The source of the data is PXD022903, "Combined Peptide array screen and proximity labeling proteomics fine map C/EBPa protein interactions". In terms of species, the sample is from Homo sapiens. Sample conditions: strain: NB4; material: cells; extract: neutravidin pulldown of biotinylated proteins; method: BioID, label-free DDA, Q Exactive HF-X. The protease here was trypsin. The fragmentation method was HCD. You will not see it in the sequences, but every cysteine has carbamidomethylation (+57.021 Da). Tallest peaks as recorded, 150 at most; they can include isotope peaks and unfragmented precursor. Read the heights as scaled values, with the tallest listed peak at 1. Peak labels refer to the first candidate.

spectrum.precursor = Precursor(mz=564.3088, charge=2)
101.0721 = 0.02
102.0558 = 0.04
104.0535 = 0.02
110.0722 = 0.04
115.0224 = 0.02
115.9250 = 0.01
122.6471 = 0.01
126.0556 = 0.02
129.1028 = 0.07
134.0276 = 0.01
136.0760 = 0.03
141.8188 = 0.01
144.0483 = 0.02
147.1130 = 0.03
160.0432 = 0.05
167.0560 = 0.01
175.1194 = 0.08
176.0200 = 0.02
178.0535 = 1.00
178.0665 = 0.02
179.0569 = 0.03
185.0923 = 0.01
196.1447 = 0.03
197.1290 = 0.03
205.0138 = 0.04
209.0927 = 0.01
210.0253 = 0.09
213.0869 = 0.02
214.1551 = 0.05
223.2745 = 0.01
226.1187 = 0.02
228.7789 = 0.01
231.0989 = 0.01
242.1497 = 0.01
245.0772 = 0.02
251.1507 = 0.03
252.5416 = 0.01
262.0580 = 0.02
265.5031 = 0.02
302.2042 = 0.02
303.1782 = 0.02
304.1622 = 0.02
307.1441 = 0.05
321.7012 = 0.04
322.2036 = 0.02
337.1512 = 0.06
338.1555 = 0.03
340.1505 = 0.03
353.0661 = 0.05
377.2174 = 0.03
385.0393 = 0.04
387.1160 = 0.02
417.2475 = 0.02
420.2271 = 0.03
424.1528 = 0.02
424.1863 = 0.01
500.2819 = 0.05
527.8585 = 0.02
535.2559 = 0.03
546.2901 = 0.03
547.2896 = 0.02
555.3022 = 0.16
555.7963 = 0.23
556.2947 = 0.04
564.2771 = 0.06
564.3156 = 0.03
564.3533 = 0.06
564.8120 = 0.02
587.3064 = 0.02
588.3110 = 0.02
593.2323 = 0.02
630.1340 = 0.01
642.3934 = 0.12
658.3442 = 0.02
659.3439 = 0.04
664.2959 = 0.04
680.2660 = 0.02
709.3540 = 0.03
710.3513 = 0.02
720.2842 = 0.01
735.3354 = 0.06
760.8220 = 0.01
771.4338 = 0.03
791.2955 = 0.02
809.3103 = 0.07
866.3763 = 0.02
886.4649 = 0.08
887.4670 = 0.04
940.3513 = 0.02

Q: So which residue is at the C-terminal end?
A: Arginine (R).

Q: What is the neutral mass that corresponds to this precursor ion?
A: Computed: 1126.603 Da. Method: (m/z − 1.00728) × 2.

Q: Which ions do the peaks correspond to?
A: [(175.1194, "y_1"), (304.1622, "y_2"), (417.2475, "y_3"), (642.3934, "y_5"), (321.7012, "y_5^2+"), (771.4338, "y_6"), (886.4649, "y_7"), (500.2819, "y_8^2+"), (242.1497, "b_2"), (377.2174, "y_6-H2O^2+"), (340.1505, "b_3-NH3"), (101.0721, "a_1"), (214.1551, "a_2"), (555.3022, "parent-H2O^2+"), (555.7963, "parent-NH3^2+"), (102.0558, "imm. E"), (322.2036, "y_5^2+ M+1"), (556.2947, "parent-NH3^2+ M+1"), (887.4670, "y_7 M+1")]

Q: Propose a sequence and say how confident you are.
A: QLDEPKLER, firm
Probable second peptide in the scan: EETNHSEMAEDLCK, 3+, precursor 564.90. Ions: y_1 147.1130, y_2 307.1441, y_3 420.2271, y_4 535.2559, y_5 664.2959, y_6 735.3354, y_7 866.3763